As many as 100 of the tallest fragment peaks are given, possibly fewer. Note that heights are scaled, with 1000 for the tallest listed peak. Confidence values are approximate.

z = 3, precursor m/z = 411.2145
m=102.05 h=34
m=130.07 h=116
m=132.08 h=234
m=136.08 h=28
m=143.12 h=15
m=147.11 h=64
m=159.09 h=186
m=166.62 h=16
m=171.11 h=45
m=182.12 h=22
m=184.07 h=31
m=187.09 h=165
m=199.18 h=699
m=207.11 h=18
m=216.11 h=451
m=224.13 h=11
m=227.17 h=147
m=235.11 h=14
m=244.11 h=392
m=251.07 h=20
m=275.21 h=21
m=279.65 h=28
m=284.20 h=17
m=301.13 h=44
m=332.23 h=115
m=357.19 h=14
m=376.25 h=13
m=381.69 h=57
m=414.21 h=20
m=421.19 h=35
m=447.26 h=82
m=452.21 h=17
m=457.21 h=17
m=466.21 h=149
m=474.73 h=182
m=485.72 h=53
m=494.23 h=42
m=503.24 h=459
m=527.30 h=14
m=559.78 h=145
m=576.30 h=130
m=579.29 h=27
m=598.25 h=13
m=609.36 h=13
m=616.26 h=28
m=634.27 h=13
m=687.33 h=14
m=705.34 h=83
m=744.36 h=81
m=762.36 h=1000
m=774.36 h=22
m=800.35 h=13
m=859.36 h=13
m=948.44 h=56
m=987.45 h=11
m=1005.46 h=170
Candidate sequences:
* IIGWGEEDGKK, high, 99%
Modified residues: none; Molecular formula: C55H86N14O18; Calculated mass: 1230.6245 Da; Mass error: -2.3 ppm; Cleavages seen: 10 of 10; From protein: Pept_C1 domain-containing protein (HPBE_LOCUS12102, A0A183FV18); Residues: 109-119; Taxon: Heligmosomoides polygyrus
Assignments:
102.05 → imm(E)
143.12 → internal IG-CO
147.11 → y1
159.09 → imm(W)
166.62 → y3^2
171.11 → internal IG
216.11 → internal GW-CO
224.13 → y4^2
244.11 → internal GW
275.21 → y2
279.65 → y5-H2O^2
284.20 → b3
332.23 → y3
357.19 → internal IGW
381.69 → y7^2
414.21 → internal IGWG
447.26 → y4
466.21 → y8-NH3^2
474.73 → y8^2
494.23 → y9-H2O^2
503.24 → y9^2
527.30 → b5
559.78 → y10^2
576.30 → y5
687.33 → y6-H2O
705.34 → y6
744.36 → y7-H2O
762.36 → y7
948.44 → y8
987.45 → y9-H2O
1005.46 → y9

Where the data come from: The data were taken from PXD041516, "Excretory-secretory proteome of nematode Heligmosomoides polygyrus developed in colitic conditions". Source organism: Heligmosomoides polygyrus bakeri. L4 larvae collected 6 days post infection, cultured in vitro by sex; excretory-secretory proteins trypsin digested; LC-MS/MS on LTQ Orbitrap Elite (HCD); Mascot search against NCBInr Nematoda. Sample details: material: excretory-secretory products; time: L4 stage (6 days post infection). For digestion, trypsin was used. Spectra were acquired on LTQ Orbitrap Elite.